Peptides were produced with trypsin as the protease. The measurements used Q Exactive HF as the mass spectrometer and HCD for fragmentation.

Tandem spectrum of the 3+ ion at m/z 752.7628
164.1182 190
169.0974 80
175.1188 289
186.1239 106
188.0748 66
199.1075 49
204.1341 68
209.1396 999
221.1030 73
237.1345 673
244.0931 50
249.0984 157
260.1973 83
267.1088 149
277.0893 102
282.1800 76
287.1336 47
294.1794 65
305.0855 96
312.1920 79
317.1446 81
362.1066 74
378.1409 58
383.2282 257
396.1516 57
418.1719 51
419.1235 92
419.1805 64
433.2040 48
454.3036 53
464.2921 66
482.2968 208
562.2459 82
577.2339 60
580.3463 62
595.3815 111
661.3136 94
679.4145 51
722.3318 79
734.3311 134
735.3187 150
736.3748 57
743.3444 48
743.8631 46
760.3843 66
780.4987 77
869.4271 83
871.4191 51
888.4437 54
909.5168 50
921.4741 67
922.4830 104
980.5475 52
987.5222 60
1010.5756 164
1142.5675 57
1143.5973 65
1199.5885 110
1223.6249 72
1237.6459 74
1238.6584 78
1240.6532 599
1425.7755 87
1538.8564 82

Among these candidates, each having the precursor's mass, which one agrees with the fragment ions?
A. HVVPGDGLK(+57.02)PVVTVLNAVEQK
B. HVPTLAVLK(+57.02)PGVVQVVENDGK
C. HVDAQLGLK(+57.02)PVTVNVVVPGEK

Answer: B
Per candidate, the matched b and y ions number 2 for A, 12 for B and 2 for C.

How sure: 0.90
Labelled peaks: 186.12 y2-H2O; 199.11 int. PT; 204.13 y2; 209.14 a2; 237.13 b2; 244.09 int. EN; 294.18 int. PTL-H2O; 312.19 int. PTL; 383.23 int. PTLA; 433.20 y4; 482.30 int. PTLAV; 562.25 y5; 580.35 int. PGVVQV; 595.38 int. PTLAVL; 661.31 y6; 760.38 y7; 871.42 y8-NH3; 888.44 y8; 1010.58 y19 2+; 1143.60 y11; 1223.62 y12-NH3; 1240.65 y12; 1425.78 y13; 1538.86 y14